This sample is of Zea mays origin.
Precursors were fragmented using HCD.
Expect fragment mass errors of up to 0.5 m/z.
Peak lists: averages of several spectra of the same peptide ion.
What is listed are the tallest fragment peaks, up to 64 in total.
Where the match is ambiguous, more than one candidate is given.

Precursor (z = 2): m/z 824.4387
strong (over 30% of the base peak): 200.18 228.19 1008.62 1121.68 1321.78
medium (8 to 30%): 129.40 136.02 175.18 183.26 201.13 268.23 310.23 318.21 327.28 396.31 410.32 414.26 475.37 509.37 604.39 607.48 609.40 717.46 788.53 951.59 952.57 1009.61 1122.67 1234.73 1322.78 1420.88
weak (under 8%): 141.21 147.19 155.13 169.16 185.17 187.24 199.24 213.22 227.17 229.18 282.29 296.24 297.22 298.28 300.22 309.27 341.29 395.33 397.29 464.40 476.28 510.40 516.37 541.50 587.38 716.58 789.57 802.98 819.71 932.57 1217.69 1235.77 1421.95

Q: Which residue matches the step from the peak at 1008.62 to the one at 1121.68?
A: Gap 113.06: leucine or isoleucine (L/I), residue mass 113.08.

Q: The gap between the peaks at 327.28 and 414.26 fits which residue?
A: Gap 86.98: serine (S), residue mass 87.03.

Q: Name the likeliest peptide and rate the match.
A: NLVSILGYAIEGNER
Certainty: almost certain

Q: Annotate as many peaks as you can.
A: {"y1 +R": 175.18, "y4 +GNE": 475.37, "y5 +E": 604.39, "y6 +I": 717.46, "y7 +A": 788.53, "y8 +Y": 951.59, "y9 +G": 1008.62, "y10 +L": 1121.68, "y11 +I": 1234.73, "y12 +S": 1321.78, "y13 +V": 1420.88, "b2 +NL": 228.19, "b3 +V": 327.28, "b4 +S": 414.26, "y5-NH3": 587.38, "y11-NH3": 1217.69, "b3-H2O": 309.27, "b3-NH3": 310.23, "b4-H2O": 396.31, "b5-H2O": 509.37, "a2": 200.18, "y4 isotope": 476.28, "y7 isotope": 789.57, "y8 isotope": 952.57, "y9 isotope": 1009.61, "y10 isotope": 1122.67, "y11 isotope": 1235.77, "y12 isotope": 1322.78, "y13 isotope": 1421.95}

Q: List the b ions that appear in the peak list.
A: b2, b3 and b4.

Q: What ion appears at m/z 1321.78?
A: The peak at m/z 1321.78 is the ion y12, which here means the last 12 residues (SILGYAIEGNER), charge 1+.